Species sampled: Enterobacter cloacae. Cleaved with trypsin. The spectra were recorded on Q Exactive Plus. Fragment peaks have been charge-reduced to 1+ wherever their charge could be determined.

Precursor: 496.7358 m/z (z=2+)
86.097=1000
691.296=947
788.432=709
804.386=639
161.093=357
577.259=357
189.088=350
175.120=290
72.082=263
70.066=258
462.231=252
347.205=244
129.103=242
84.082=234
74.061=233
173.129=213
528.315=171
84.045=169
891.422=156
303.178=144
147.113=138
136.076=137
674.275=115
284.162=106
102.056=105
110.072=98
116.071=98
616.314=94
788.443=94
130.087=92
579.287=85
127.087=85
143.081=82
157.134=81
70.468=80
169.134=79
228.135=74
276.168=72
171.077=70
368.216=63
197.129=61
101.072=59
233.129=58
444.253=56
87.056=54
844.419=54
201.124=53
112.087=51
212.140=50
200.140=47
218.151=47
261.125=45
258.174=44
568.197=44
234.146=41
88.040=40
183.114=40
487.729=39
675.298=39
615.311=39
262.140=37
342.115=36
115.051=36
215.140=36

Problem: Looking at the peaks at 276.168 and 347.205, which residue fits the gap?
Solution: Gap of 71.037 observed, consistent with residue mass 71.037 for alanine (A).

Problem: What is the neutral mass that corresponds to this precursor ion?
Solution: Result 991.457 Da; calc: (m/z − 1.00728) × 2.

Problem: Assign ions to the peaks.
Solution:
74.061 → a1
86.097 → imm. L/I
87.056 → imm. N
88.040 → imm. D
112.087 → imm. R-NH3
161.093 → a2
171.077 → b2-H2O
173.129 → internal SL-CO
175.120 → y1
183.114 → internal SL-H2O
189.088 → b2
200.140 → internal LN-CO
201.124 → internal SL
228.135 → internal LN
276.168 → y2
284.162 → b3-H2O
347.205 → y3
462.231 → y4
487.729 → parent-H2O(2+)
577.259 → y5
674.275 → y6-NH3
804.386 → y7
891.422 → y8

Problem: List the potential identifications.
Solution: TSLNDDATR
Match confidence: 0.99
Close rivals: nothing close

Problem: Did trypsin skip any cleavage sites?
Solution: None.

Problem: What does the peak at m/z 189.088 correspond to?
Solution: That peak, m/z 189.088, is b2: the first 2 residues (TS), charge 1+.

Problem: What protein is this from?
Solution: DUF3800 domain-containing protein (HWQ14_16310, A0A7H8UGT1), residues 94 to 102.